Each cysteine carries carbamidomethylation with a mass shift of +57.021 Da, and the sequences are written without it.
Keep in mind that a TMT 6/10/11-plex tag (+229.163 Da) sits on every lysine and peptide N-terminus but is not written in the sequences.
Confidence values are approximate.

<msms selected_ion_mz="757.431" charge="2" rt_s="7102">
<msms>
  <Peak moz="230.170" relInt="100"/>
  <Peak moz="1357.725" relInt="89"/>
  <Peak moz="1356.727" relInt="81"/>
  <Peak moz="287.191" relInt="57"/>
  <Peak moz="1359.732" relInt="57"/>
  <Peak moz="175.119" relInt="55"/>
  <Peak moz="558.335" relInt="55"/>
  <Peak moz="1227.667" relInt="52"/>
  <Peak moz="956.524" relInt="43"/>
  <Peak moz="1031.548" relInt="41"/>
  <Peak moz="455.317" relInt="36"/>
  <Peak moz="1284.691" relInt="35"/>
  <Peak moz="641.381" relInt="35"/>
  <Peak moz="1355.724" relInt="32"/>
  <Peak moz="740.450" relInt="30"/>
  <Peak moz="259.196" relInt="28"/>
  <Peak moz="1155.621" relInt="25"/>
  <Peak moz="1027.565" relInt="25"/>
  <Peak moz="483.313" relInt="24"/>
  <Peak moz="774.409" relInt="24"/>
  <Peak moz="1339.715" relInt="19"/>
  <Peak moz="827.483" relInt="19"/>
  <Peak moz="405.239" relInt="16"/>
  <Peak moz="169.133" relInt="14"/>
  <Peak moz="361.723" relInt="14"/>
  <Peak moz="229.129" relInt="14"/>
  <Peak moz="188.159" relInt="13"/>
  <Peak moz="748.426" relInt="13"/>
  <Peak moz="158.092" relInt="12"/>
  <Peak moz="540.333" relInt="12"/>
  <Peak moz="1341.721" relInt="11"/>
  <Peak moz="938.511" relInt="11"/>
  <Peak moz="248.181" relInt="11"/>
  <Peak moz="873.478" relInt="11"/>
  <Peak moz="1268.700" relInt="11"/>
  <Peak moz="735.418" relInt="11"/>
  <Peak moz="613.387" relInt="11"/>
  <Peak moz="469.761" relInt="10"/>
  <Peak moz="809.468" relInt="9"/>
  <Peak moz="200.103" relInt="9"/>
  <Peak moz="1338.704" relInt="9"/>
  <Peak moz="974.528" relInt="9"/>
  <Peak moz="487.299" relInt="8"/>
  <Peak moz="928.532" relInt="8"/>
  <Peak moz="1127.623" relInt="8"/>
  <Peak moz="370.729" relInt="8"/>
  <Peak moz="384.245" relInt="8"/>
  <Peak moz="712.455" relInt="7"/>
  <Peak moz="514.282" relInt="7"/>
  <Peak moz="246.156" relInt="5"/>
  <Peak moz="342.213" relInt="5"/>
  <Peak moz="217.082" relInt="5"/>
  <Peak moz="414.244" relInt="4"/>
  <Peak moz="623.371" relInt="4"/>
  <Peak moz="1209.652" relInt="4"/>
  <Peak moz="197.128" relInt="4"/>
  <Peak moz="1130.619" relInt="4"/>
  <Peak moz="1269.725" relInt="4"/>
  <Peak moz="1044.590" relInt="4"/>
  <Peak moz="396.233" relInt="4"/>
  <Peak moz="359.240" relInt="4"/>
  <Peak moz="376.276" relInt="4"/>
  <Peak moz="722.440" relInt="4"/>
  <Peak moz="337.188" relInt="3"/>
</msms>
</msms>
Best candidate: GPVGTVSEAQLAR
Conf.: 99%
PTMs: only the fixed ones
Chemical formula: C62[13C]4H113N18[15N]O21
Monoisotopic mass: 1512.8463 Da
Share of listed intensity explained: 66%
Species: Homo sapiens
Neutral mass: 1512.847 Da
Residues the ladder does not order: none
Fragment ions:
y1-NH3: 158.092
int(PV-CO): 169.133
y1: 175.119
int(PV): 197.128
int(AQ): 200.103
int(SE): 217.082
y2-NH3: 229.129
tag ion: 230.170
y2: 246.156
a1: 259.196
b1: 287.191
y3-NH3: 342.213
y3: 359.240
b2: 384.245
a3: 455.317
b3: 483.313
y4: 487.299
b4: 540.333
y5: 558.335
a5: 613.387
b5-H2O: 623.371
b5: 641.381
a6: 712.455
b6-H2O: 722.440
b6: 740.450
prec-H2O++: 748.426
y7: 774.409
b7-H2O: 809.468
b7: 827.483
y8: 873.478
a8: 928.532
b8-H2O: 938.511
b8: 956.524
y9: 974.528
b9: 1027.565
y10: 1031.548
a10: 1127.623
y11: 1130.619
b10: 1155.621
y12-H2O: 1209.652
y12: 1227.667
b11: 1268.700

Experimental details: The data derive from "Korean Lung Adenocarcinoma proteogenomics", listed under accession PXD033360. This sample is of Homo sapiens origin. Recorded for this sample: material: lung tissue; clinical group: never-smoker lung adenocarcinoma without EGFR or ALK alteration; extract: tryptic peptides, high-pH reversed-phase fraction, global proteome; fraction: 10. The proteins had been digested by trypsin. Fragmentation: HCD; instrument: Q Exactive.